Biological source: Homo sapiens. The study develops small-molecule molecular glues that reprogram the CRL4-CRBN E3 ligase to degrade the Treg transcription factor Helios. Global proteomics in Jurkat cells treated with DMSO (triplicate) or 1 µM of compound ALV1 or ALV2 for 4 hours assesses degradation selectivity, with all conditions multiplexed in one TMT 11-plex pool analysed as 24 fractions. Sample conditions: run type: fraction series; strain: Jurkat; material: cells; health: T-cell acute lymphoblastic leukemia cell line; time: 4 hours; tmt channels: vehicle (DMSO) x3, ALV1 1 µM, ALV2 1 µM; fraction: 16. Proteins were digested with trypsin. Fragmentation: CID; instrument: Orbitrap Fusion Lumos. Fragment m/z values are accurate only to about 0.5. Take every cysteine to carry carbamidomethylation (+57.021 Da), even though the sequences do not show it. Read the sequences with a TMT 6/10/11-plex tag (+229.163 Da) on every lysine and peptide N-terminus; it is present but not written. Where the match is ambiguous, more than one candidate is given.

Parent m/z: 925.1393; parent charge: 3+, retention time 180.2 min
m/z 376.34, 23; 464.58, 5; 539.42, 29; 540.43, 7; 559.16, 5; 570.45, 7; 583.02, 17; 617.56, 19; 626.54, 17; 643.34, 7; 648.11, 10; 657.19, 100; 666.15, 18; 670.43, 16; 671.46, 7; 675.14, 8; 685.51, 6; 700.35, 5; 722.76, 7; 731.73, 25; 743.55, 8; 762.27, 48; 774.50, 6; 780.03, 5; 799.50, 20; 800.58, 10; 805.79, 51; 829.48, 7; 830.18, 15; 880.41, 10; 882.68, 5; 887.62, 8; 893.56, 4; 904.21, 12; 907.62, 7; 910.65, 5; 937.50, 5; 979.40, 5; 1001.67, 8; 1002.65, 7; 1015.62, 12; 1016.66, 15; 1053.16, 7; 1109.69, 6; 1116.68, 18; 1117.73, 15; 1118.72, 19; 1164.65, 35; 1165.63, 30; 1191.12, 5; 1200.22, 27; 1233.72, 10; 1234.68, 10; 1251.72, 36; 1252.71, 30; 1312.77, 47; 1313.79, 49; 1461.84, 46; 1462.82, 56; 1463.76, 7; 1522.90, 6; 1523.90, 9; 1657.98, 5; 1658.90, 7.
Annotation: y(1) at 376.34, y(2) at 539.42, y(2) isotope at 540.43, b(3) at 570.45, b(8) 2+ at 583.02, b(9) 2+ at 626.54, y(9) 2+ at 657.19, b(10)-H2O 2+ at 666.15, y(3) at 670.43, y(3) isotope at 671.46, b(10) 2+ at 675.14, b(4) at 685.51, b(11) 2+ at 731.73, y(11) 2+ at 762.27, b(12) 2+ at 780.03, y(4) at 799.50, y(4) isotope at 800.58, y(12) 2+ at 805.79, b(13) 2+ at 829.48, b(14) 2+ at 880.41, b(6) at 887.62, y(5)-H2O at 910.65, y(15) 2+ or b(7) at 1001.67, y(6) at 1015.62, y(7) at 1116.68, y(7) isotope at 1117.73, b(8) at 1164.65, b(8) isotope at 1165.63, b(9)-H2O at 1233.72, b(9)-NH3 at 1234.68, b(9) at 1251.72, b(9) isotope at 1252.71, y(9) at 1312.77, b(11) at 1461.84, y(11) at 1522.90, b(13) at 1657.98
Best match: NILDSDNYSPIPVTSEEMYK
Match probability: 99%
Molecular formula: C117[13C]8H195N25[15N]2O41S; Error: +1.0 ppm; Bond coverage: 14 of 19; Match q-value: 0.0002; Protein's organism: Homo sapiens; Order not fixed by the main ion series: N1-L3, S5-D6, N7-Y8, S15-E16